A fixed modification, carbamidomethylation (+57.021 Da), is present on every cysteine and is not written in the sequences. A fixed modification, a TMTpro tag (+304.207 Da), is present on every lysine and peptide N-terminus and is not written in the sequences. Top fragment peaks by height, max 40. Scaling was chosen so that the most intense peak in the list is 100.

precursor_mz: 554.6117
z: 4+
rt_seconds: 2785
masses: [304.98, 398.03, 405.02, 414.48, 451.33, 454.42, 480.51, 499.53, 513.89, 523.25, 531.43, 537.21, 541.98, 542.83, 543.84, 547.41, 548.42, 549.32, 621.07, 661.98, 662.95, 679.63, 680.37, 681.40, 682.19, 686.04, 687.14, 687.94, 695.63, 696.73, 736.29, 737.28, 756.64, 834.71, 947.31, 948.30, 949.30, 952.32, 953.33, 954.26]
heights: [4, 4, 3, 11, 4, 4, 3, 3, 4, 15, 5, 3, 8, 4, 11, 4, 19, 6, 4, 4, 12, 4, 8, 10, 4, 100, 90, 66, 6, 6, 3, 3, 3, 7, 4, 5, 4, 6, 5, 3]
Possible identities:
#1 AKKPTGATPK	90%
Modified residues: only the fixed ones
Calculated monoisotopic mass: 2214.4206 Da
Precursor mass error: -1.3 ppm
Explained intensity: 11%
Cleavages seen: 3 of 9
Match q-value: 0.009
Measured neutral mass: 2214.418 Da
Order taken from the database: A1-A7
Explained peaks: y2 at 548.42; b7^3 at 523.25; b8^2 at 834.71; y2 isotope at 549.32; y1 at 451.33

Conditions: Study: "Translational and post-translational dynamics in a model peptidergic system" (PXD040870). Taxonomy: Rattus norvegicus. Conditions of this sample: strain: Sprague Dawley; material: supraoptic nucleus (neuronal cell bodies); group: treatments mixed within TMT plex: control and 48 h water deprivation; fraction: 13. Proteolysis: trypsin. For these measurements the instrument was Orbitrap Fusion Lumos and fragmentation was done by CID. Fragment tolerance: 0.5 m/z.